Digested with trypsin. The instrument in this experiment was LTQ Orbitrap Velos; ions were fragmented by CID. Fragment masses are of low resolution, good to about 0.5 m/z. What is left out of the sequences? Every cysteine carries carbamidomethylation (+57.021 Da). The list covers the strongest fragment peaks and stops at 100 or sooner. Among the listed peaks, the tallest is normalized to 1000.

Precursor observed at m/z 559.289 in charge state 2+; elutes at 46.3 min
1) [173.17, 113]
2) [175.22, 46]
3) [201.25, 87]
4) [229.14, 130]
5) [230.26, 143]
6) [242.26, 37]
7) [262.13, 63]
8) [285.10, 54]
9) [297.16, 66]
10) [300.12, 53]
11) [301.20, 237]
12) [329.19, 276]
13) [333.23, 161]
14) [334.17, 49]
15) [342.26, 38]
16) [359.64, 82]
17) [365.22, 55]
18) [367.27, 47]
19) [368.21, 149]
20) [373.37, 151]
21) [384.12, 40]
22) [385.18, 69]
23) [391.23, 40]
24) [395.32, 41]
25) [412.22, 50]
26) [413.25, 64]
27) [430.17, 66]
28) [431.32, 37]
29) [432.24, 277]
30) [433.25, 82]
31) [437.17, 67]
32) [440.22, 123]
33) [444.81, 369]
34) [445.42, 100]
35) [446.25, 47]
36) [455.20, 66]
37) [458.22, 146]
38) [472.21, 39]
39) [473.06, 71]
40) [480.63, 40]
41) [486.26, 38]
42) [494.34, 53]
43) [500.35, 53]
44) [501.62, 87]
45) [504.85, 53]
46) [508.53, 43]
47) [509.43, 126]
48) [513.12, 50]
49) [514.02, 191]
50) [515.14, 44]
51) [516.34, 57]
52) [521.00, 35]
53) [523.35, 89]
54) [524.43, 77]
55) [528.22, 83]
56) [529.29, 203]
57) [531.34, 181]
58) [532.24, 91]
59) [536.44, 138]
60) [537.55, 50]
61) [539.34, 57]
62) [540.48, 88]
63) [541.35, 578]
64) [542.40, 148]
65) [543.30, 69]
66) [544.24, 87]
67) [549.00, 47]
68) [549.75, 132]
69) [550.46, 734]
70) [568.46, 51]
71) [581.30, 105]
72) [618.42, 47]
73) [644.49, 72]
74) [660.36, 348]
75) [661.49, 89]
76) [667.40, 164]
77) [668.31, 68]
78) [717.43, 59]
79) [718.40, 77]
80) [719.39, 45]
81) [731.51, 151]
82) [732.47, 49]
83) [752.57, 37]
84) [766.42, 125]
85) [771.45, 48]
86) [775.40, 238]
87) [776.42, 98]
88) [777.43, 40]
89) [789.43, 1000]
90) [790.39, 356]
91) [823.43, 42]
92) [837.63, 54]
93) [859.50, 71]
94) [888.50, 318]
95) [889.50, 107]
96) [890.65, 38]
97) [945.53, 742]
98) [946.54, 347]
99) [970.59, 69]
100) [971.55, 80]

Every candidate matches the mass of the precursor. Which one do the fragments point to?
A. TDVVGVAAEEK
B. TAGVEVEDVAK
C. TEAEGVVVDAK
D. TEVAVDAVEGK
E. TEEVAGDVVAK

B, TAGVEVEDVAK. The b and y ions that match come to 3 for A, 14 for B, 6 for C, 8 for D and 3 for E.

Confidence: 99%
Labelled peaks:
173.17  b(2)
230.26  b(3)
301.20  a(4)
329.19  b(4)
432.24  y(4)
433.25  y(4) M+1
440.22  b(5)-H2O
444.81  y(8) 2+
458.22  b(5)
529.29  a(6)
539.34  b(6)-H2O
544.24  y(5)-NH3
550.46  parent-H2O 2+
660.36  y(6)
661.49  y(6) M+1
771.45  y(7)-H2O
789.43  y(7)
790.39  y(7) M+1
888.50  y(8)
889.50  y(8) M+1
945.53  y(9)
946.54  y(9) M+1
971.55  b(10)